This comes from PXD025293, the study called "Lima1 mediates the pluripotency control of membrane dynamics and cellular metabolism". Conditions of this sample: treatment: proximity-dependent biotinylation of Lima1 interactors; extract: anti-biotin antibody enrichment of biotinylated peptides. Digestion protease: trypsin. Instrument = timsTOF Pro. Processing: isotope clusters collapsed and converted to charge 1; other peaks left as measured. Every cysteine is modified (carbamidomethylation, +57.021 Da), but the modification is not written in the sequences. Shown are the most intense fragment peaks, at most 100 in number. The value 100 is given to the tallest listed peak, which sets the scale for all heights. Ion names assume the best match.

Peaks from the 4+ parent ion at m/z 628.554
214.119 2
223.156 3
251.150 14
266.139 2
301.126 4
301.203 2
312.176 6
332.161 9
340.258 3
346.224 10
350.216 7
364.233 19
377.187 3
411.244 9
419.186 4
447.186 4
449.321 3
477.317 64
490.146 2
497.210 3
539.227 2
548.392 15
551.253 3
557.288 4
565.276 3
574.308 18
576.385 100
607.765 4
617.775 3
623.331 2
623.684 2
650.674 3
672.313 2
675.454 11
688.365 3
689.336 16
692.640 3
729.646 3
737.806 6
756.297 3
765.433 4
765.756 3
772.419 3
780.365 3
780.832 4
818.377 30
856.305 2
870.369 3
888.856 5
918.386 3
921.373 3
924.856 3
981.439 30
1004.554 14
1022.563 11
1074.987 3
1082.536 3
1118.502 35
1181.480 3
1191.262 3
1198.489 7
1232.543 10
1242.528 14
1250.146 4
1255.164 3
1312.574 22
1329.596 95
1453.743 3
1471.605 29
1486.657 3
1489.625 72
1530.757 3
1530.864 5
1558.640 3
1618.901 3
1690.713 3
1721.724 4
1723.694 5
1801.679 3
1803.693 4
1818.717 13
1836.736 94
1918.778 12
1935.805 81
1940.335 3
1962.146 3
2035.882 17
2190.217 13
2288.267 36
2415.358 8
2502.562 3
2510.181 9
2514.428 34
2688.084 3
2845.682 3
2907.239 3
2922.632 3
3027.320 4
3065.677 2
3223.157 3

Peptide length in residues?
20 residues.

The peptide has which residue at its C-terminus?
R, arginine.

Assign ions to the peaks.
a2 = 223.156 | b2 = 251.150 | y2 = 312.176 | int(LIL) = 340.258 | b3-H2O = 346.224 | b3 = 364.233 | y3 = 411.244 | int(VN[-17.0265]YS) = 447.186 | a4 = 449.321 | b4 = 477.317 | y11+++ = 497.210 | a5 = 548.392 | y4-NH3 = 557.288 | b14+++ = 565.276 | y4 = 574.308 | b5 = 576.385 | y9-H2O++ = 607.765 | y5-NH3 = 672.313 | b6 = 675.454 | y5 = 689.336 | int(PNHYED) = 756.297 | y6 = 818.377 | y13++ = 870.369 | y7 = 981.439 | b9-H2O = 1004.554 | b9 = 1022.563 | y8 = 1118.502 | y9 = 1232.543 | y10-NH3 = 1312.574 | y10 = 1329.596 | y11-H2O = 1471.605 | y11 = 1489.625 | b13 = 1530.757 | y12-H2O = 1558.640 | y13-H2O = 1721.724 | y14-H2O = 1818.717 | y14 = 1836.736 | y15-NH3 = 1918.778 | y15 = 1935.805

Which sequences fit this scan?
HLILVVN[-17.0265]YSCPNHYEDYVHR 90%

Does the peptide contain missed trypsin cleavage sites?
Missed sites: 0.